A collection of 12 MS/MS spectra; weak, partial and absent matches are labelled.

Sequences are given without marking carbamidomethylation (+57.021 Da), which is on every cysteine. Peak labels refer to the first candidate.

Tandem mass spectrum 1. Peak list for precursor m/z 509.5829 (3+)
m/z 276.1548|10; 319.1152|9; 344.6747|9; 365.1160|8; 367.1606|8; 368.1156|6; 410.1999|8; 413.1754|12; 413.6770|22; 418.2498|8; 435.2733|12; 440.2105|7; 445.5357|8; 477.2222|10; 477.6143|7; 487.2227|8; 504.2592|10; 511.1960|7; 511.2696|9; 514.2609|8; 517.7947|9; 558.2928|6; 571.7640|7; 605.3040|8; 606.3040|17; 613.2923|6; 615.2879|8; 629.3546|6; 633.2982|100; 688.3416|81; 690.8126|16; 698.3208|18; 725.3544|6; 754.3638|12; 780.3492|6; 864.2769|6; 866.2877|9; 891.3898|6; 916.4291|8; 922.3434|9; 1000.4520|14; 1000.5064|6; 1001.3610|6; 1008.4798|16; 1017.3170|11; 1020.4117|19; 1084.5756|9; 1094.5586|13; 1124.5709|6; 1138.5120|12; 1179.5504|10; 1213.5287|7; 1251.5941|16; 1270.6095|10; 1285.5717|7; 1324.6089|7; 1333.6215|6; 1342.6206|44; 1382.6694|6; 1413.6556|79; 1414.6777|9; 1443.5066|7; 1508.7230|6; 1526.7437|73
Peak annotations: -
Best hit: no peptide assigned

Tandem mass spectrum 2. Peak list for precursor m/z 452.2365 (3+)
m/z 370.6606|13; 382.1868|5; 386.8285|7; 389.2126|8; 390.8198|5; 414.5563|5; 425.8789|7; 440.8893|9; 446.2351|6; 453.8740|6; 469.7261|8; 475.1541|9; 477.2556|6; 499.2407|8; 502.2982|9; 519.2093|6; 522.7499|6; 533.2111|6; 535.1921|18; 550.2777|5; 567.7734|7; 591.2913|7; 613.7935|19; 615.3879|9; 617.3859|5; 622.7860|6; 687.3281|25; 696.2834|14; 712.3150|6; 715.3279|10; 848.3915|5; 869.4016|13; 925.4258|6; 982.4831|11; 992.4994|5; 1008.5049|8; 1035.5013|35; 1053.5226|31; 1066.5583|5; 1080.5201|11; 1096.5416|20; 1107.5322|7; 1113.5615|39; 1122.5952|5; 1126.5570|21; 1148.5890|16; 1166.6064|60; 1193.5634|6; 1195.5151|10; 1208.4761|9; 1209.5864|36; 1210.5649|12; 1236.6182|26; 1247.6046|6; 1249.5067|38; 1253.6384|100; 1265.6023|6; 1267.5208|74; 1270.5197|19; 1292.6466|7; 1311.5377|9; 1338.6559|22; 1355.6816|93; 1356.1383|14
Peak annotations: 389.2126 is y3, 446.2351 is parent-H2O+++, 502.2982 is y4, 615.3879 is y5, 869.4016 is y7, 982.4831 is y8, 1035.5013 is y9-H2O, 1053.5226 is y9, 1080.5201 is b10, 1148.5890 is y10-H2O, 1166.6064 is y10, 1236.6182 is y11-NH3, 1253.6384 is y11
Best hit: TSIAIDTIINQK with a potassium ion in place of a proton (+37.956 Da) (unlocalised)
Estimated confidence: fairly confident
Protein match: ATP synthase F(1) complex subunit alpha, mitochondrial (ATP5F1A, P25705)

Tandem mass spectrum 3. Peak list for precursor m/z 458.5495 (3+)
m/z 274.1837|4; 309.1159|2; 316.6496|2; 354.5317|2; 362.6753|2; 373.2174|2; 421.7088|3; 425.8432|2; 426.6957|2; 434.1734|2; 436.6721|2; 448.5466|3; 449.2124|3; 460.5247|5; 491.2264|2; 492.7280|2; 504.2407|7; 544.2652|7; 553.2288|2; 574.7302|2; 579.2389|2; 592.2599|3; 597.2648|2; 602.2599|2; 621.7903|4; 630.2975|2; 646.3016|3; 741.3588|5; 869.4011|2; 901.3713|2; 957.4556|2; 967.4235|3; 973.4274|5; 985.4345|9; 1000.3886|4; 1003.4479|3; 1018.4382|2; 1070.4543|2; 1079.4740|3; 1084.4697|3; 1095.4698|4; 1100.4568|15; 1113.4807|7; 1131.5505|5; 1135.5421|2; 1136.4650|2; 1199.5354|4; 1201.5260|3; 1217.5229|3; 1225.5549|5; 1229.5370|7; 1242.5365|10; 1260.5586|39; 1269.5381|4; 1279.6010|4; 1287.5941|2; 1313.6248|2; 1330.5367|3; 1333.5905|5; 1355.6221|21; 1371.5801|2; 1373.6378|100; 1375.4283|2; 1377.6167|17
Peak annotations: 274.1837 is y2, 426.6957 is b7-H2O++, 491.2264 is y8-H2O++, 504.2407 is y4, 967.4235 is b8-H2O, 985.4345 is b8, 1095.4698 is y9-H2O, 1100.4568 is b9, 1113.4807 is y9, 1199.5354 is b10, 1242.5365 is y10-H2O, 1260.5586 is y10, 1373.6378 is parent
Best hit: LFNLSKEDDVR with a calcium ion in place of two protons (+37.947 Da) (unlocalised)
Estimated confidence: fairly confident
Protein match: Small ribosomal subunit protein eS6 (RPS6, P62753)

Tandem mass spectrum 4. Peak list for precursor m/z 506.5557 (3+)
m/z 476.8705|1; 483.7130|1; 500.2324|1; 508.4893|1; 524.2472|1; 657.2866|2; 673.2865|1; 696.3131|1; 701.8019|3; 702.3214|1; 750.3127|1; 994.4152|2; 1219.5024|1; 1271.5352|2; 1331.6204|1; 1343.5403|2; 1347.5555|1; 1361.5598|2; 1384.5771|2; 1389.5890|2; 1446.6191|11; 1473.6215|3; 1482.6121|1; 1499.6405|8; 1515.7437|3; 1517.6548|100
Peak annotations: 524.2472 is y4, 994.4152 is b10, 1219.5024 is y10, 1343.5403 is b13, 1389.5890 is y12, 1446.6191 is y13, 1517.6548 is parent
Best hit: AGGIETIANEFSDR with a calcium ion in place of two protons (+37.947 Da); the site is not settled
Estimated confidence: tentative

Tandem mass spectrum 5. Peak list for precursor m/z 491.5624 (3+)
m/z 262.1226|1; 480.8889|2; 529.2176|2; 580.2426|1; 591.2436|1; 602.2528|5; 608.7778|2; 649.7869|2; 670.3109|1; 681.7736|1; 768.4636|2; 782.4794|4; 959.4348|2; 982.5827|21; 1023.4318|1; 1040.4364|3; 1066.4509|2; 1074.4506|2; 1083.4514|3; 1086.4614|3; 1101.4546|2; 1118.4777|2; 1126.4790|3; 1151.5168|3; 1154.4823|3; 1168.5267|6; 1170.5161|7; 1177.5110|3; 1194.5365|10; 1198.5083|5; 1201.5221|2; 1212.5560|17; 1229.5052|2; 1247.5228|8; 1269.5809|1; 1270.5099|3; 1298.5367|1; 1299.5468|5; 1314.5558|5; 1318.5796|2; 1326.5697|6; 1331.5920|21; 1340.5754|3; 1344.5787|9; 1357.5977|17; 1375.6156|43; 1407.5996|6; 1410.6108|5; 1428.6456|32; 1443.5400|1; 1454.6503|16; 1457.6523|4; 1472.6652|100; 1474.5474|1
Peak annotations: -
Best hit: no confident match

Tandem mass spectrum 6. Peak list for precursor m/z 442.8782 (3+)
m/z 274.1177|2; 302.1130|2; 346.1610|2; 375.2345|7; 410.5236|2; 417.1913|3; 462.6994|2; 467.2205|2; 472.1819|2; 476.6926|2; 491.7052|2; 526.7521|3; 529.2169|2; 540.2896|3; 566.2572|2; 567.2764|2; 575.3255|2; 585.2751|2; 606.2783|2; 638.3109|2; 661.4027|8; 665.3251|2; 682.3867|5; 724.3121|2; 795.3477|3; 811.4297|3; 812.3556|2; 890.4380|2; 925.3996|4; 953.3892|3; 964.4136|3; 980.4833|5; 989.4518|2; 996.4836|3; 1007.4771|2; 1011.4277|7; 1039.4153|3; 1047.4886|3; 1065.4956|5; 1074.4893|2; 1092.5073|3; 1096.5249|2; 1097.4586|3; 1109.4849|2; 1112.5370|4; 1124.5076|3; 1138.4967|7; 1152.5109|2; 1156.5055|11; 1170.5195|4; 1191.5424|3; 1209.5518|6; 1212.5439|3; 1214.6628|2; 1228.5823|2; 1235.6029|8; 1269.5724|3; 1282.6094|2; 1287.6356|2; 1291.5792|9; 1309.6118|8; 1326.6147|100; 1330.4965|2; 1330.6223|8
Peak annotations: 375.2345 is y3, 812.3556 is y7, 996.4836 is y9, 1011.4277 is a10, 1039.4153 is b10, 1124.5076 is a11, 1138.4967 is y10-H2O, 1152.5109 is b11, 1156.5055 is y10, 1326.6147 is parent
Best hit: GLCAIAQAESLR and a calcium ion in place of two protons (+37.947 Da), position not fixed by the fragments
Estimated confidence: tentative

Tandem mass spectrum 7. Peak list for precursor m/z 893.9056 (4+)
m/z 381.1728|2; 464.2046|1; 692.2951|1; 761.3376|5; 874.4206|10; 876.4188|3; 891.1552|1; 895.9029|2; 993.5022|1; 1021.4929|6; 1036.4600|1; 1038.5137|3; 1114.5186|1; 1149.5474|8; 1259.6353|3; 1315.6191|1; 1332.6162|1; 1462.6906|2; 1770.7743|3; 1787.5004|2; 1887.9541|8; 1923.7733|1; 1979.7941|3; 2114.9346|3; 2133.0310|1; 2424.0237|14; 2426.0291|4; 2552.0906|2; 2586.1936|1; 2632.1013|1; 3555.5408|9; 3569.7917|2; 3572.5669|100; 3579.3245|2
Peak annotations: 381.1728 is b6++, 464.2046 is b3, 761.3376 is b6, 874.4206 is b7, 1021.4929 is b8, 1149.5474 is b9, 1315.6191 is b11-H2O, 1462.6906 is b12-H2O, 1979.7941 is y17, 2424.0237 is y21, 2552.0906 is y22, 2632.1013 is b22, 3572.5669 is parent
Best hit: FRCPEALFQPSFLGMESCGIHETTFNSIMK with a potassium ion in place of a proton (+37.956 Da); the site is not settled
Estimated confidence: tentative

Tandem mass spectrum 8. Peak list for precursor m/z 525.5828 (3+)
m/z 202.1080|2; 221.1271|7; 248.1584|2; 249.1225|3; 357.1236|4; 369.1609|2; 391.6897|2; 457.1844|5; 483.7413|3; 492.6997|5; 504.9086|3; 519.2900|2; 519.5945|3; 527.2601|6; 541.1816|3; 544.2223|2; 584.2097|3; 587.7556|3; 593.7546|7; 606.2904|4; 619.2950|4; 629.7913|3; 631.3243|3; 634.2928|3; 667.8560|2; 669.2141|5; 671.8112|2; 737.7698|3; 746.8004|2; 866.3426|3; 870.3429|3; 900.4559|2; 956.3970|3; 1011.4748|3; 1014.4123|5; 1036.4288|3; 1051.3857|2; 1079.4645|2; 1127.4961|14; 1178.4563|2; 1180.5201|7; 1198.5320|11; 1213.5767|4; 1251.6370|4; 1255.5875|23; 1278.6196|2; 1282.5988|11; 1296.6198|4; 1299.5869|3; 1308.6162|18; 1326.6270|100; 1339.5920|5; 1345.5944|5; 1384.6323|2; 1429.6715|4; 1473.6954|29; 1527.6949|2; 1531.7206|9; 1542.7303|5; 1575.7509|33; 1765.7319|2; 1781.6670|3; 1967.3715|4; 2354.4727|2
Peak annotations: -
Best hit: not identified

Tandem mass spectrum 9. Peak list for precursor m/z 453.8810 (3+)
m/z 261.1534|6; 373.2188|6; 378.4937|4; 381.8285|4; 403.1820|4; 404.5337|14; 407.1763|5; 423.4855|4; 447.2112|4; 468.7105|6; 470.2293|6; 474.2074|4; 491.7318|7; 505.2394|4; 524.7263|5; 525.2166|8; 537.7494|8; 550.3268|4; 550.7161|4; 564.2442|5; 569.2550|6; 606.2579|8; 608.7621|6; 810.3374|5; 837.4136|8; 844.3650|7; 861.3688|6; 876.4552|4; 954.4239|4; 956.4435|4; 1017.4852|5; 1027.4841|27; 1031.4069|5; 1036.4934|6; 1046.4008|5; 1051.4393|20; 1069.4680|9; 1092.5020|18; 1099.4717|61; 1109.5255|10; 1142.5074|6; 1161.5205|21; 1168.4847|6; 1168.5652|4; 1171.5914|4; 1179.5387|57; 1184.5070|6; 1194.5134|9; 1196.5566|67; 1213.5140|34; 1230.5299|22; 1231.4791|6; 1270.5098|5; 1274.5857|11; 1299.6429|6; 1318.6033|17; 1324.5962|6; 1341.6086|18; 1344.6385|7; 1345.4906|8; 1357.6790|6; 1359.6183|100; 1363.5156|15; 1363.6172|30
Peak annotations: -
Best hit: unidentified

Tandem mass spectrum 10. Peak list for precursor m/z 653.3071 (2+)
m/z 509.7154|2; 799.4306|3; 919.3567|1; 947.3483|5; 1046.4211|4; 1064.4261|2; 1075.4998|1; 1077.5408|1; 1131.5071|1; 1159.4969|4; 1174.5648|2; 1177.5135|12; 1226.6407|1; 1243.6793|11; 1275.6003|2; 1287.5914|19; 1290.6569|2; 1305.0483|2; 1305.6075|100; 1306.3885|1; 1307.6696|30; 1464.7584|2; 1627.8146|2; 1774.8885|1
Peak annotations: 919.3567 is a8, 947.3483 is b8, 1046.4211 is b9, 1075.4998 is y9, 1131.5071 is a10, 1159.4969 is b10, 1174.5648 is y10, 1305.6075 is parent
Best hit: MVVESAYEVIK with a calcium ion in place of two protons (+37.947 Da); the site is not settled
Estimated confidence: tentative

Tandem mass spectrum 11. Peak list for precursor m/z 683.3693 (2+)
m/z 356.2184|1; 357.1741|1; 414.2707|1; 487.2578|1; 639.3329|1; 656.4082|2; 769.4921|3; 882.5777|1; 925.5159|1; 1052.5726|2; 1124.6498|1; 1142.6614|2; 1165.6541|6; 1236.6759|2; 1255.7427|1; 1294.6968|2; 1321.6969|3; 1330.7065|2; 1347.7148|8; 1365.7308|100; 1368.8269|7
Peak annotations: -
Best hit: no confident match

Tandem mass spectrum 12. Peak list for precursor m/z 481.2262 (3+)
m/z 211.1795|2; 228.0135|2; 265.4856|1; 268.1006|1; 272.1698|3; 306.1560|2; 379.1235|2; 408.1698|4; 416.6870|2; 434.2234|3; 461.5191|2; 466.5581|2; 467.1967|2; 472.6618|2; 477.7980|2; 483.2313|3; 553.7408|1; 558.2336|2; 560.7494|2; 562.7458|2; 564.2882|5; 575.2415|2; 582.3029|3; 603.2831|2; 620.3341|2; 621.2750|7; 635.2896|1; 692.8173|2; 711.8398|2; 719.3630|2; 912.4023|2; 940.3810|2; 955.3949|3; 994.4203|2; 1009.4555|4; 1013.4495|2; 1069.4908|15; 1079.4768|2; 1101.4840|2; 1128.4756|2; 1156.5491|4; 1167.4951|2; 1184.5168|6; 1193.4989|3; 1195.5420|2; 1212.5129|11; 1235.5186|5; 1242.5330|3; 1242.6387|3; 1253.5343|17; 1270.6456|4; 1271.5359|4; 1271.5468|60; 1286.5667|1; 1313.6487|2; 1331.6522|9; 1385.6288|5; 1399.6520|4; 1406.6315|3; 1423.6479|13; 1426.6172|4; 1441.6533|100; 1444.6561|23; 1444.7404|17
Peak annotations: 306.1560 is y2, 564.2882 is y4-H2O, 582.3029 is y4, 692.8173 is y11++, 719.3630 is y5, 1167.4951 is y9-NH3, 1184.5168 is y9, 1253.5343 is y10-H2O, 1271.5468 is y10, 1441.6533 is parent
Best hit: GISDLAQHYLMR, carrying a potassium ion in place of a proton (+37.956 Da) at an undetermined site
Estimated confidence: fairly confident
Protein match: T-complex protein 1 subunit gamma (CCT3, P49368)

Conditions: Source species: Homo sapiens. The study asks how hypoxia promotes glycolysis beyond HIF-1-driven transcription of glycolytic enzymes. Rate-limiting glycolytic enzymes were immunoprecipitated from Caco-2 intestinal epithelial cells kept in normoxia or hypoxia (1% O2), and their interactomes were analysed by mass spectrometry. Peptides were generated by digestion with trypsin. The instrument in this experiment was Q Exactive. Fragment peaks have been charge-reduced to 1+ wherever their charge could be determined.